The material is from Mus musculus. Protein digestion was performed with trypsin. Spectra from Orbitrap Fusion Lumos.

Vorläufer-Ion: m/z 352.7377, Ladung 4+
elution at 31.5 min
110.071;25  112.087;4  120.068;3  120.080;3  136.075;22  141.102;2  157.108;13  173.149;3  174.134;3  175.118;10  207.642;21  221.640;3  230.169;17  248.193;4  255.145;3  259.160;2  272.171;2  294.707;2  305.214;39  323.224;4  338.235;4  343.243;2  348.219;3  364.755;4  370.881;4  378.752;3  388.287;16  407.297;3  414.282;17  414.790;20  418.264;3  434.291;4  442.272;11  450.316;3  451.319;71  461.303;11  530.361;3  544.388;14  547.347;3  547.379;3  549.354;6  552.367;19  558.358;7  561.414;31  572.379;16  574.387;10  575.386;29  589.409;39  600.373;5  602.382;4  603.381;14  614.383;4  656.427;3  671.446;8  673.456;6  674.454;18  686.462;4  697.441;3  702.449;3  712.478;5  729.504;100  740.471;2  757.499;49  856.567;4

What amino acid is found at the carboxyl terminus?
K = lysine.

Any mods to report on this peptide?
Yes, report a TMTpro tag on K2 and a TMTpro tag on K7.

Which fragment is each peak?
451.32 [y1 +K(tmtpro)] | 552.37 [y2 +T] | 589.41 [b2 +RK(tmtpro)] | 686.46 [b3 +P] | 757.50 [b4 +A] | 856.57 [b5 +V] | 434.29 [y1-NH3] | 572.38 [b2-NH3] | 740.47 [b4-NH3] | 561.41 [a2] | 729.50 [a4] | 112.09 [imm R-NH3] | 305.21 [tag ion]

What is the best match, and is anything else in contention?
1. RK(tmtpro)PAVTK(tmtpro) (confidence 99%)

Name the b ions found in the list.
b2, b3, b4 and b5.